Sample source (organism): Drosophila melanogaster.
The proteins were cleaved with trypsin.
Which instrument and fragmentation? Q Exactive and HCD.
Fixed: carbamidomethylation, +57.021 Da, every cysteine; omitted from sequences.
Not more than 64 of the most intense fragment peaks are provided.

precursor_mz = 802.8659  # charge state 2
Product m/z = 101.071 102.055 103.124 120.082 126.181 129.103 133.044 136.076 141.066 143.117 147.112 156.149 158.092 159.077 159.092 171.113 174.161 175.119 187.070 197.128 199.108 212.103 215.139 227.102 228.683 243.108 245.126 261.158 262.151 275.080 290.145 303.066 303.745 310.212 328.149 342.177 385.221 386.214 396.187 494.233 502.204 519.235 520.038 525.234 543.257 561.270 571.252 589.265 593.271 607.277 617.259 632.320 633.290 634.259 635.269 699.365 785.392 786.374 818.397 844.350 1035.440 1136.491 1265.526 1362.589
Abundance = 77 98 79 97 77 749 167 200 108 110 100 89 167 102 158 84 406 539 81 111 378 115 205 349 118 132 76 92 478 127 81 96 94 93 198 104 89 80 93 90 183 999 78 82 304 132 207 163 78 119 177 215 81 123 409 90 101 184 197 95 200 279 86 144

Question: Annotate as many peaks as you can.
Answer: 175.119 -> y1 | 519.235 -> y4 | 632.320 -> y5 | 818.397 -> y6 | 1035.440 -> y8 | 1136.491 -> y9 | 1265.526 -> y10 | 1362.589 -> y11 | 158.092 -> y1-NH3 | 502.204 -> y4-NH3 | 215.139 -> a2 | 328.149 -> internal PET | 102.055 -> imm E | 133.044 -> imm C(cam) | 159.092 -> imm W

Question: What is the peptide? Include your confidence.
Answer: {"LEPETGCWIPSCR": "99%"}

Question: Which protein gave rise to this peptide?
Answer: Bent, isoform F (bt, D1YSG0), residues 4819 to 4831.